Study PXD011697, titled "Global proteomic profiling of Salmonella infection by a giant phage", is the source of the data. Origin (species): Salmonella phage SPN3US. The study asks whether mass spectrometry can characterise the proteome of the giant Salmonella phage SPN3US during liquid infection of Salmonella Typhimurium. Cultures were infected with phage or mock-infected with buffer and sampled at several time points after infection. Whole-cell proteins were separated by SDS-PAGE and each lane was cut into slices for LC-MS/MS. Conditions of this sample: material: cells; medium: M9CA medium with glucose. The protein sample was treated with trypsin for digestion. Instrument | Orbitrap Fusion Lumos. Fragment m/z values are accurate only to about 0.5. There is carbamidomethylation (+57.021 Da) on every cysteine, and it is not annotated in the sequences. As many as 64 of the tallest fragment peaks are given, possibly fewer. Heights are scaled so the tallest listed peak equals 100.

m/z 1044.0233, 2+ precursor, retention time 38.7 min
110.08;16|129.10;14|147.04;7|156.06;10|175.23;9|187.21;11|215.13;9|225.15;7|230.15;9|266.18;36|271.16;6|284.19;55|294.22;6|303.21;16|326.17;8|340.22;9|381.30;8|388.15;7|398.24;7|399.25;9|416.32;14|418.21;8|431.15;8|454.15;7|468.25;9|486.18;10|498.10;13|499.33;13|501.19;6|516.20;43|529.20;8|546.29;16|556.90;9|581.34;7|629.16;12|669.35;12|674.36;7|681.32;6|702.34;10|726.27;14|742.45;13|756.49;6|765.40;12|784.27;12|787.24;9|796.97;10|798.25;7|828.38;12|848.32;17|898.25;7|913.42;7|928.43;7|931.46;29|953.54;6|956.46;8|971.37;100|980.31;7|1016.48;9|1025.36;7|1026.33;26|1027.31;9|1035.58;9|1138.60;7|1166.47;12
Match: DVVEDNRQPLHNALSN(+0.98)HK (possible, 60%); else DVVEDNRQPLHN(+0.98)ALSNHK (unlikely, 35%)
Too few site-determining ions to place the modification firmly.
Taxon: Salmonella phage
Observed mass: 2086.032 Da
Peaks accounted for for the first candidate: b(17)++ at 971.37, y(2) at 284.19, y(2)-H2O at 266.18, H immonium at 110.08, y(1)-H2O at 129.10, b(7) at 828.38, y(7) at 784.27, y(13)++ at 765.40, b(10) at 1166.47, a(2) at 187.21, y(4) at 486.18, y(9)-H2O at 1016.48, y(4)-H2O at 468.25, y(3) at 399.25, b(2) at 215.13, b(8) at 956.46, y(3)-H2O at 381.30, a(9) at 1025.36, a(8) at 928.43, y(5)-H2O at 581.34, a(10) at 1138.60, y(1) at 147.04, y(13)-H2O++ at 756.49